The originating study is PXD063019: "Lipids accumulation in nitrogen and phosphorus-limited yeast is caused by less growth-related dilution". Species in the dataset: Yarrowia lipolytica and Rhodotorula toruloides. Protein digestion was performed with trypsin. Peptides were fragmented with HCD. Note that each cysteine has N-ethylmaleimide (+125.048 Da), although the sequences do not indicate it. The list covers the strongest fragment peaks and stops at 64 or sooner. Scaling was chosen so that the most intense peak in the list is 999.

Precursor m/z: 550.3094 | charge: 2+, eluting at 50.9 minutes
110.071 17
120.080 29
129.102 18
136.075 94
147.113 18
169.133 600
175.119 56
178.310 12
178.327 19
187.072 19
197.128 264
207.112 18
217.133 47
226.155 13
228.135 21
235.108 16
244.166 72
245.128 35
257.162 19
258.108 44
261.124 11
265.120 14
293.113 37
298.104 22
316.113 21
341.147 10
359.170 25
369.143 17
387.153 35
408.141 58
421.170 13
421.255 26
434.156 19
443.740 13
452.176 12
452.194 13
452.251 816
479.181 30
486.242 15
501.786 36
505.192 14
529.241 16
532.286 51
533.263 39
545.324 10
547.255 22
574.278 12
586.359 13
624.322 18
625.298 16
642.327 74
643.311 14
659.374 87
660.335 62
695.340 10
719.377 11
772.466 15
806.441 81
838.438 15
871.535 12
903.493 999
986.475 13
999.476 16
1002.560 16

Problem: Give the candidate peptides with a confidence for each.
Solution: PVPFNSTLPK
Chance of being right: 0.99
Alternatives: -

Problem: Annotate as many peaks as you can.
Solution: 147.113: y1, 244.166: y2, 545.324: y5, 659.374: y6, 806.441: y7, 903.493: y8, 452.251: y8(2+), 1002.560: y9, 501.786: y9(2+), 197.128: b2, 642.327: b6, 129.102: y1-H2O, 226.155: y2-H2O, 443.740: y8-NH3(2+), 624.322: b6-H2O, 625.298: b6-NH3, 838.438: b8-H2O, 169.133: a2, 217.133: internal PF-CO, 245.128: internal PF, 359.170: internal PFN, 547.255: internal PFNST, 660.335: internal PFNSTL, 120.080: immonium F